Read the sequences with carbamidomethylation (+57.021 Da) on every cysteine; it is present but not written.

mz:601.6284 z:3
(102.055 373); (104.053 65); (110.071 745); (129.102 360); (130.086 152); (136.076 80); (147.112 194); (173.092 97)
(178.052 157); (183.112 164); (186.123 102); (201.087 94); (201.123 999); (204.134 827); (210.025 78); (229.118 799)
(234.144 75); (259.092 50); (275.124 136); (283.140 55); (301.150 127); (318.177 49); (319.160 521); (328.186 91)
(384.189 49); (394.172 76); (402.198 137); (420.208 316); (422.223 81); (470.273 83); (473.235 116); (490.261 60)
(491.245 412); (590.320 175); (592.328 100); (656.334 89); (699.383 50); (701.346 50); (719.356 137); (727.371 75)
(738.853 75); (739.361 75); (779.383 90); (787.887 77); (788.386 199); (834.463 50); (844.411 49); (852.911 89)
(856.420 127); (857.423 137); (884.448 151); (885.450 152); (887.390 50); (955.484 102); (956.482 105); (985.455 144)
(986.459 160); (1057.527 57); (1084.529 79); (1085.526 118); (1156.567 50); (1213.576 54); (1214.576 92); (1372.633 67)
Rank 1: VEVVRDGEAEEVATN(deam)GK (99%)
Mods: deamidation on N15 | Chemical formula: C74H123N21O31 | Calculated monoisotopic mass: 1801.8694 Da | Source protein: Protein-arginine deiminase type-2 (PADI2, Q9Y2J8) | Position in protein: 50-66 | Observed mass: 1801.863 Da | Order taken from the database: V1-E2, V4-E8
Interpreted peaks:
(102.055 373) "E immonium"; (104.053 65) "n/a"; (110.071 745) "n/a"; (129.102 360) "y1-H2O+"; (130.086 152) "y1-NH3+"; (136.076 80) "n/a"; (147.112 194) "y1+"; (173.092 97) "internal AT"
(178.052 157) "n/a"; (183.112 164) "n/a"; (186.123 102) "y2-H2O+"; (201.087 94) "internal EA"; (201.123 999) "a2+"; (204.134 827) "y2+"; (210.025 78) "n/a"; (229.118 799) "b2+"
(234.144 75) "n/a"; (259.092 50) "internal EE"; (275.124 136) "n/a"; (283.140 55) "n/a"; (301.150 127) "y3-H2O+"; (318.177 49) "n/a"; (319.160 521) "y3+"; (328.186 91) "b3+"
(384.189 49) "n/a"; (394.172 76) "n/a"; (402.198 137) "y4-H2O+"; (420.208 316) "y4+"; (422.223 81) "n/a"; (470.273 83) "internal VVRD"; (473.235 116) "y5-H2O+"; (490.261 60) "n/a"
(491.245 412) "y5+"; (590.320 175) "y6+"; (592.328 100) "n/a"; (656.334 89) "n/a"; (699.383 50) "n/a"; (701.346 50) "y7-H2O+"; (719.356 137) "y7+"; (727.371 75) "n/a"
(738.853 75) "n/a"; (739.361 75) "n/a"; (779.383 90) "n/a"; (787.887 77) "y15++"; (788.386 199) "n/a"; (834.463 50) "n/a"; (844.411 49) "n/a"; (852.911 89) "n/a"
(856.420 127) "n/a"; (857.423 137) "n/a"; (884.448 151) "b8+"; (885.450 152) "b8+ isotope"; (887.390 50) "n/a"; (955.484 102) "b9+"; (956.482 105) "b9+ isotope"; (985.455 144) "n/a"
(986.459 160) "n/a"; (1057.527 57) "n/a"; (1084.529 79) "b10+"; (1085.526 118) "n/a"; (1156.567 50) "n/a"; (1213.576 54) "b11+"; (1214.576 92) "n/a"; (1372.633 67) "n/a"

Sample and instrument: The sample under study is from Homo sapiens. Recombinant LAP of TGF-beta1 incubated with or without PAD2, digested and analysed by LC-MS/MS on a Q Exactive, including inclusion-list targeted MS/MS runs. Fragment ions were generated by HCD.